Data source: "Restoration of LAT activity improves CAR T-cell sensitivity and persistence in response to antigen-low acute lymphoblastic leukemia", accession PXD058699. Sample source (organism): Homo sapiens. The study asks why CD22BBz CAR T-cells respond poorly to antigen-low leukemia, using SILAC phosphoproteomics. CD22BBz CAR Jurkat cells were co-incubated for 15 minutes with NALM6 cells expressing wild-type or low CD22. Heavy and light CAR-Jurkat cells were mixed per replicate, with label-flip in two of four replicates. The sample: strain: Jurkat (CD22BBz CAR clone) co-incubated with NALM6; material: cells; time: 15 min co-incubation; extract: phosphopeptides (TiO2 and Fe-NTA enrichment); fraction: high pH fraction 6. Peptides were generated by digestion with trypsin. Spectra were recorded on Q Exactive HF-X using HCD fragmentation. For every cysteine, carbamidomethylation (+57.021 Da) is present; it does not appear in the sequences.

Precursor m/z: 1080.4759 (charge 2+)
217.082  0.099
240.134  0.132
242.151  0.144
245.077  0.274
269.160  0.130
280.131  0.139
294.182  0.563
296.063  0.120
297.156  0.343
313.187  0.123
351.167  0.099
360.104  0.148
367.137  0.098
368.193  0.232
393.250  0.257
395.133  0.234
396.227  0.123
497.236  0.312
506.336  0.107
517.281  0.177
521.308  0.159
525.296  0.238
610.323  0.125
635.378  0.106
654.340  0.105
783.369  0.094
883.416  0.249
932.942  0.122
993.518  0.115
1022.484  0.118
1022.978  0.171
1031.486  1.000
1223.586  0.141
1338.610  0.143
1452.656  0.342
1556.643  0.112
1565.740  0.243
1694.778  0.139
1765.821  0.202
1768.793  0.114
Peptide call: S[+79.9663]QVAELNDDDKDDEIVFK, 0.99
Molecular formula: C88H139N22O39P
Precursor mass error: +3.0 ppm
Share of listed intensity explained: 76%
Protein: MKI67 FHA domain-interacting nucleolar phosphoprotein (NIFK, Q9BYG3)
Protein's organism: Homo sapiens
Measured neutral mass: 2158.937 Da
Fragment ions: y2 (294.182), y3 (393.250), y4 (506.336), y5 (635.378), y8 (993.518), y10 (1223.586), y11 (1338.610), y12 (1452.656), y13 (1565.740), y13++ (783.369), y14 (1694.778), y15 (1765.821), y15++ (883.416), y16++ (932.942), b2 (296.063), b3 (395.133), b3-H3PO4 (297.156), b4-H3PO4 (368.193), b5-H3PO4 (497.236), b6-H3PO4 (610.323), b14-H3PO4 (1556.643), b16-H3PO4 (1768.793), a3 (367.137), p-H3PO4++ (1031.486), int. DE-CO (217.082), int. DE (245.077), int. DDE (360.104)